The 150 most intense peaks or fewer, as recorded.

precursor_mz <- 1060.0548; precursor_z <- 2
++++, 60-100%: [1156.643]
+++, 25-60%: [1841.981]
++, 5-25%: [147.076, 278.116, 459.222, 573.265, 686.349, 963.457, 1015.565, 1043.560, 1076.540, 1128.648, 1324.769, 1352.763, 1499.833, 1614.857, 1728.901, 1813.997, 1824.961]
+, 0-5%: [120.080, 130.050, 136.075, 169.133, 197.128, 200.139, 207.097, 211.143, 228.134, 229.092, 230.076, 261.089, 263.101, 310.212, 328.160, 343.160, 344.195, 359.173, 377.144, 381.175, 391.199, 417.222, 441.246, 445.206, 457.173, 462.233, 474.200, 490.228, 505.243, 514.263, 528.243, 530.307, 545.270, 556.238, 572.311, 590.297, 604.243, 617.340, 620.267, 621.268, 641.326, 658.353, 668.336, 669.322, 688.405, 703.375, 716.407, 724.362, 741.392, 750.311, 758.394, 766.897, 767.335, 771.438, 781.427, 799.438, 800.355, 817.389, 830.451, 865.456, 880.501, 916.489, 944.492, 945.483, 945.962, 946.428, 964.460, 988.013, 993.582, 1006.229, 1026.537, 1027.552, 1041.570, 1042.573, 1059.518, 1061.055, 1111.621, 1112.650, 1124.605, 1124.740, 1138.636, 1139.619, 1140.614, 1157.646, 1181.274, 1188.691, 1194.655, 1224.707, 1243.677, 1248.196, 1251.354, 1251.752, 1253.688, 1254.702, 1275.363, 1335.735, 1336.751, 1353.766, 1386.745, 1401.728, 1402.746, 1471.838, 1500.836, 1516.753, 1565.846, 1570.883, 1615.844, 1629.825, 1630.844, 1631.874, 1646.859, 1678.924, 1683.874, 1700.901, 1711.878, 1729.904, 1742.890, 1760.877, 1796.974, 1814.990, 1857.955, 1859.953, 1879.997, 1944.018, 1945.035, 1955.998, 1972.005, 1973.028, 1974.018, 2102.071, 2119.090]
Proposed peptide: YPRISVNNVLPVFDNLMQ (0.99)
Mass error: +0.9 ppm | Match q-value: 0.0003 | Precursor neutral mass: 2118.095 Da | Order not fixed by the main ion series: Y1-R3
Peak annotations: 1156.643: b10 | 1841.981: b16 | 963.457: y8 | 1043.560: b9 | 1128.648: a10 | 1352.763: b12 | 1728.901: b15 | 686.349: internal-PVFDNL | 1614.857: b14 | 1015.565: a9 | 278.116: y2 | 1499.833: b13 | 573.265: internal-PVFDN | 1076.540: y9 | 1813.997: a16 | 147.076: y1 | 1324.769: a12 | 459.222: internal-PVFD | 1824.961: b16-NH3 | 1955.998: b17-NH3 | 1814.990: a16 M+1 | 2119.090: p | 944.492: b8 | 1253.688: b11 | 343.160: internal-DNL | 490.228: internal-FDNL | 1711.878: b15-NH3 | 1700.901: a15 | 377.144: internal-FDN | 1139.619: b10-NH3 | 1973.028: b17 | 946.428: y8-NH3 | 767.335: y6 | 1471.838: a13 | 716.407: b6 | 197.128: internal-PV | 830.451: b7 | 169.133: internal-PV-CO | 344.195: internal-PVF | 1353.766: b12 M+1 | 474.200: internal-DNLM | 130.050: y1-NH3 | 1157.646: b10 M+1 | 1729.904: b15 M+1 | 505.243: y4 | 230.076: internal-DN | 359.173: internal-NLM | 1974.018: b17 M+1 | 261.089: y2-NH3 | 391.199: y3 | 417.222: b3 | 617.340: b5 | 530.307: b4 | 328.160: internal-VNN | 228.134: internal-NL | 120.080: imm F | 1500.836: b13 M+1 | 620.267: y5 | 964.460: y8 M+1 | 1026.537: b9-NH3 | 263.101: internal-FD | 1140.614: b10-NH3 M+1 | 1335.735: b12-NH3 | 200.139: internal-NL-CO | 441.246: internal-NNVL | 750.311: y6-NH3 | 229.092: internal-NN | 1945.035: a17 | 1138.636: b10-H2O | 211.143: internal-LP | 310.212: internal-VLP | 136.075: imm Y

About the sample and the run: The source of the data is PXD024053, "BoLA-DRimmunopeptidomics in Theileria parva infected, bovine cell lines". Origin (species): Bos taurus. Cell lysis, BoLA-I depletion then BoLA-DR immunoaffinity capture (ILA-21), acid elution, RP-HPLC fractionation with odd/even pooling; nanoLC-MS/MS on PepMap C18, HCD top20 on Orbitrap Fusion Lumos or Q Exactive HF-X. The peptides under study were measured in the absence of a protease digestion step.